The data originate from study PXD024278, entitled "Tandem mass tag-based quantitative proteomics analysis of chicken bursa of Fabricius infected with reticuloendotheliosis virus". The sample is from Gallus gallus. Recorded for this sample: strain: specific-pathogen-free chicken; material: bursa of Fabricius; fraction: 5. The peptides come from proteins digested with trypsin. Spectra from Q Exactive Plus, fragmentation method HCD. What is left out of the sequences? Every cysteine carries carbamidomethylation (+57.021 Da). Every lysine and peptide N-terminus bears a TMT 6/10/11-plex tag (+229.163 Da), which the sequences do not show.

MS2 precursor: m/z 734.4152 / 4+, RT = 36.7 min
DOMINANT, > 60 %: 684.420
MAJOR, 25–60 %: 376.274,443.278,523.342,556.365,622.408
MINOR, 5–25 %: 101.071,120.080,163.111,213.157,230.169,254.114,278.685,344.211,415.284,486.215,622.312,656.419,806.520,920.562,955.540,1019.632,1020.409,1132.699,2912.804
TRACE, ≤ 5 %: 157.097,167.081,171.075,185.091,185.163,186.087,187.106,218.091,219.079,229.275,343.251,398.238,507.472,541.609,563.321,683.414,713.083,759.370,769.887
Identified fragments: 376.27 y1, 523.34 y2, 622.41 y3, 806.52 y5, 920.56 y6, 1019.63 y7, 344.21 b1, 443.28 b2, 556.37 b3, 684.42 b4, 955.54 b7, 415.28 a2, 157.10 internal PS-CO, 167.08 internal PS-H2O, 185.09 internal PS, 185.16 internal VL-CO, 186.09 internal NA, 187.11 internal SV, 213.16 internal VL, 219.08 internal AM(ox), 398.24 internal LVNA, 486.22 internal PSSVD, 101.07 Q immonium, 120.08 F immonium, 230.17 intact tag
Plausible peptides:
* NVLQPSSVDSQTAM(ox)VLVNAIVFK (99%)
Elemental formula: C125[13C]8H222N30[15N]2O39S; Theoretical neutral mass: 2933.6302 Da; Matched intensity: 83%; Cleavages seen: 11 of 22; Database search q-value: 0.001; Residues whose order the peaks leave open: P5-S7, V8-L16, A19-I20